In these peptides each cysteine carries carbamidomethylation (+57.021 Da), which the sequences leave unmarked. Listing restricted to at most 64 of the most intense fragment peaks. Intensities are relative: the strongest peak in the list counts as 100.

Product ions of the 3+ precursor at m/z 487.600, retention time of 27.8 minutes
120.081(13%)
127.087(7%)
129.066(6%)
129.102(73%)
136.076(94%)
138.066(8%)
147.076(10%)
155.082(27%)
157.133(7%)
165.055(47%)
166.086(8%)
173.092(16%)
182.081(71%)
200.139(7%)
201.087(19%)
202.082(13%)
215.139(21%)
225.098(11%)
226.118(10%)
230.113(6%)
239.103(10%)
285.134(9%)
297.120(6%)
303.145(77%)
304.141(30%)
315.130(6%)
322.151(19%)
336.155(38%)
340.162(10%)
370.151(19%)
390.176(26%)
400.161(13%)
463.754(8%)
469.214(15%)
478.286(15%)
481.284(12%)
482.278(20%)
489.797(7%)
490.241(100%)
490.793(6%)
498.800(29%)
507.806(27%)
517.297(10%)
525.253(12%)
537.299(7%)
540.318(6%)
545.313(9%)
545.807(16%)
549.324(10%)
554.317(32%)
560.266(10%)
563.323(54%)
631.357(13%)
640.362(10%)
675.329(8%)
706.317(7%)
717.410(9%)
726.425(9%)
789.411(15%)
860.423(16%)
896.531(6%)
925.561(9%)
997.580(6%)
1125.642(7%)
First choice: EAAKVRIQTQPGY
Confidence in the match: near certain
Not ruled out: none found
Modifications: none | Calculated monoisotopic mass: 1459.7783 Da | Explained intensity: 30% | Precursor neutral mass: 1459.778 Da
Assignments: y1 182.081; y2 239.103; y3 336.155; b2 201.087; b8 896.531; b9 997.580; b10 1125.642; b10(2+) 563.323; b12(2+) 640.362; b10-H2O(2+) 554.317; b12-H2O(2+) 631.357; a2 173.092; immonium Y 136.076

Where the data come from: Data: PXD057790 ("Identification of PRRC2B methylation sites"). Organism(s): Homo sapiens. Sample details: strain: HEK 293T; extract: chymotrypsin digest. The sample was digested using chymotrypsin. Mass spectrometer: Q Exactive. Fragmentation method: HCD.